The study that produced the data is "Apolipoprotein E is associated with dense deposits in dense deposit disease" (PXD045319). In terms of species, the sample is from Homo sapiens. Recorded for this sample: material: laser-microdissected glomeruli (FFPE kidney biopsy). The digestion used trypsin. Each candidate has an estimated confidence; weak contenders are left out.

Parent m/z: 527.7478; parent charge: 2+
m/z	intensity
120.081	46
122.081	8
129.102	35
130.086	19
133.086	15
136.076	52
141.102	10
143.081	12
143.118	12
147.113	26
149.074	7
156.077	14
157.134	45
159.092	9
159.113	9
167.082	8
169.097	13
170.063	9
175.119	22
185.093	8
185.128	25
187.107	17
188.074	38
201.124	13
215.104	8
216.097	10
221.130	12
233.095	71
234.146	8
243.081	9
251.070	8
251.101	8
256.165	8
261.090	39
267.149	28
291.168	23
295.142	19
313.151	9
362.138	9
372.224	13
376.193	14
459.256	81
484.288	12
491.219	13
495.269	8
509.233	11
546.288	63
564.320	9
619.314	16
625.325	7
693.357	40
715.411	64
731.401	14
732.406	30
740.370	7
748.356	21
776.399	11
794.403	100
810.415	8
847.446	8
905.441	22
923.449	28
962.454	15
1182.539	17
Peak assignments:
  147.11 y(1)
  234.15 y(2)
  291.17 y(3)
  459.26 y(5)
  546.29 y(6)
  693.36 y(7)
  794.40 y(8)
  923.45 y(9)
  261.09 b(2)
  362.14 b(3)
  129.10 y(1)-H2O
  130.09 y(1)-NH3
  221.13 y(5)-H2O++
  776.40 y(8)-H2O
  905.44 y(9)-H2O
  243.08 b(2)-H2O
  233.10 a(2)
  141.10 int PA-CO
  167.08 int SP-H2O
  169.10 int PA
  185.09 int SP
  216.10 int AGS
  313.15 int SPAG
  120.08 imm. F
ID: MQ(+0.98)TFSPAGSK
Conf.: 99%
Alternative assignments: none
Modifications: deamidation on Q2
Calculated mass: 1053.4801 Da
Mass error: +0.9 ppm
Matched intensity: 51%
Bonds covered: 8 of 9
Source protein: Laminin subunit alpha-5 (LAMA5, O15230)
Protein positions: 2472-2481
Species: Homo sapiens
Measured neutral mass: 1053.481 Da
Residues the ladder does not order: P6-A7